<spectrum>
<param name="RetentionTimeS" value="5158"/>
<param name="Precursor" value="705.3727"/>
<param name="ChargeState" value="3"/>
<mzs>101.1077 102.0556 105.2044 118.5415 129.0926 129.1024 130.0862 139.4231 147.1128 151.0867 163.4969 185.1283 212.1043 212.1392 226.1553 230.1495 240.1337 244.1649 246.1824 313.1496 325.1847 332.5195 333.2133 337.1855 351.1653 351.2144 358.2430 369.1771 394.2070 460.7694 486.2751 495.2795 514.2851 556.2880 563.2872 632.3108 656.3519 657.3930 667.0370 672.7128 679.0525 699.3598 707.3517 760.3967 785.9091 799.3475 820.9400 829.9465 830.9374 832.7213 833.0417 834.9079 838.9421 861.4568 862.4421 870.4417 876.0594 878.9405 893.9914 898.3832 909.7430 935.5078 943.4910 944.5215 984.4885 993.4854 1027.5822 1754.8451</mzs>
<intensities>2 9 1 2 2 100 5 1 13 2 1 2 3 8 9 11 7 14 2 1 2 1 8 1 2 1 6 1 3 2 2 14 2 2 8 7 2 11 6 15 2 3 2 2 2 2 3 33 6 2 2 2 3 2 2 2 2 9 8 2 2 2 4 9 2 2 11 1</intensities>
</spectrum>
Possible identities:
1. KTKPPRPDS[Phospho]PATTPNISVK - secure
PTMs: phosphorylation on S9; Molecular formula: C89H153N26O31P; Calculated monoisotopic mass: 2113.0933 Da; Precursor error: +1.4 ppm; Matched intensity: 71%; Taxon: Homo sapiens; Precursor neutral mass: 2113.096 Da; Order not shown by the fragments: K1-T2, P4-D8, P10-T13, P14-N15
Peaks accounted for: 101.1077: a1; 129.1024: y1-H2O; 130.0862: y1-NH3; 147.1128: y1; 212.1043: int. PN; 212.1392: b2-H2O; 226.1553: int. KP; 230.1495: b2; 246.1824: y2; 313.1496: int. TPN; 325.1847: int. PNI; 333.2133: y3; 351.2144: int. PPR; 358.2430: b3; 460.7694: b8^2; 495.2795: b9-H3PO4^2; 514.2851: y10^2; 657.3930: y6; 672.7128: precursor-H3PO4^3; 699.3598: precursor-H2O^3; 785.9091: b15-H3PO4^2; 829.9465: y16-H3PO4^2; 834.9079: b15^2; 878.9405: y16^2; 893.9914: y17-H3PO4^2; 935.5078: b18-H3PO4^2; 944.5215: y18-H3PO4^2; 984.4885: b18^2; 1027.5822: y10

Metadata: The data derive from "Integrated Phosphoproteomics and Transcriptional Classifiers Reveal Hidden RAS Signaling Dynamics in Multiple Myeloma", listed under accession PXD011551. The sample was sourced from Homo sapiens. Phosphoproteomics of human multiple myeloma cell lines to study RAS-related signaling. Here two lines, MM.1S and AMO-1, are profiled in three biological replicates each, label-free. Recorded for this sample: health: multiple myeloma; strain: AMO-1; extract: phosphopeptide enrichment (Fe3+-IMAC). Digest: trypsin. Fragmentation: HCD; instrument: Q Exactive Plus.